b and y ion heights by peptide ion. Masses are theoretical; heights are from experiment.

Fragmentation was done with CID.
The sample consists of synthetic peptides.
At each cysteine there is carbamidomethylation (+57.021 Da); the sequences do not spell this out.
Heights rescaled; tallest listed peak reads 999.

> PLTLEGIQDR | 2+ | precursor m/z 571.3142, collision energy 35
175.12 50 y1
211.14 130 b2
290.15 40 y2
294.66 90 y5++
312.19 180 b3
359.18 20 y6++
415.72 10 y7++
418.20 140 y3
425.28 80 b4
466.25 30 y8++
522.79 10 y9++
531.29 90 y4
554.32 250 b5
588.31 659 y5
611.34 40 b6
717.35 559 y6
724.42 60 b7
830.44 330 y7
852.48 30 b8
931.48 999 y8
967.51 70 b9
1044.57 70 y9

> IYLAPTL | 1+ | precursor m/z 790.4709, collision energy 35
233.15 20 y2
277.15 110 b2
330.20 999 y3
390.24 170 b3
401.24 180 y4
461.28 290 b4
514.32 70 y5
558.33 50 b5
659.38 110 b6
677.39 20 y6

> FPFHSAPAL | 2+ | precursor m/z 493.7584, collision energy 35
203.14 50 y2
245.13 50 b2
300.19 819 y3
344.17 20 b6++
371.23 110 y4
371.70 30 y7++
392.20 240 b3
420.22 210 y8++
428.21 999 b8++
458.26 40 y5
529.26 90 b4
595.32 20 y6
616.29 60 b5
687.32 919 b6
742.39 100 y7
784.38 50 b7
839.44 50 y8
855.41 589 b8

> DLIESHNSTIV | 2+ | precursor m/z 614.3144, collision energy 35
231.17 94 y2
342.20 31 b3
499.23 187 b9++
500.26 125 y9++
533.29 187 y5
555.77 999 b10++
556.80 593 y10++
558.28 62 b5
757.38 62 y7
886.43 94 y8
896.41 62 b8
997.46 468 b9
999.51 62 y9
1110.54 156 b10

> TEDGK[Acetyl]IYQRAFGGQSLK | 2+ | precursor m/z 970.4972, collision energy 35
347.23 30 y3
475.29 20 y4
532.31 20 y5
573.25 30 b5
589.33 130 y6
602.80 10 b10++
627.83 10 y11++
676.34 20 b11++
684.38 20 y12++
686.34 30 b6
736.40 60 y7
769.43 30 y13++
797.94 999 y14++
807.44 60 y8
840.90 20 b15++
849.40 20 b7
855.45 290 y15++
897.44 30 b16++
963.54 60 y9
977.46 10 b8
1091.60 60 y10
1133.56 60 b9
1204.60 70 b10
1254.66 160 y11
1351.66 150 b11
1367.74 60 y12
1408.69 50 b12
1465.71 30 b13
1593.77 50 b14
1594.87 70 y14
1680.80 30 b15
1793.88 20 b16

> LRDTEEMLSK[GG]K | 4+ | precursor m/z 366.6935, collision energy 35
130.42 60 y2+++
147.11 30 y1
193.11 10 b3++
195.13 10 y2++
197.13 10 y4+++
238.65 120 y3++
240.81 40 y5+++
243.64 120 b4++
270.19 70 b2
283.82 30 y6+++
295.19 150 y4++
308.16 629 b5++
326.84 30 y7+++
360.71 70 y5++
372.68 90 b6++
385.22 70 b3
389.25 120 y2
398.86 20 y9+++
425.23 340 y6++
438.20 90 b7++
439.89 10 b10+++
450.89 999 y10+++
476.28 390 y3
486.27 220 b4
489.75 90 y7++
494.74 20 b8++
540.27 30 y8++
589.37 130 y4
597.79 20 y9++
615.31 70 b5
720.41 10 y5
744.35 30 b6

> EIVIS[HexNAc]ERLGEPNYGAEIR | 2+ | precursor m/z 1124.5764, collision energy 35
545.30 30 y5
687.86 260 y12++
708.37 50 y6
745.40 10 b5
752.38 20 y13++
822.41 20 y7
852.43 10 b13++
897.44 40 y14++
919.46 999 y8
953.98 40 y15++
1003.51 40 y16++
1030.54 60 b7
1048.51 40 y9
1060.06 340 y17++
1105.53 140 y10
1143.63 10 b8
1200.65 70 b9
1218.61 180 y11
1329.69 529 b10
1374.71 20 y12
1540.79 30 b12
1703.85 10 b13
1760.87 10 b14
1831.91 20 b15
1960.95 210 b16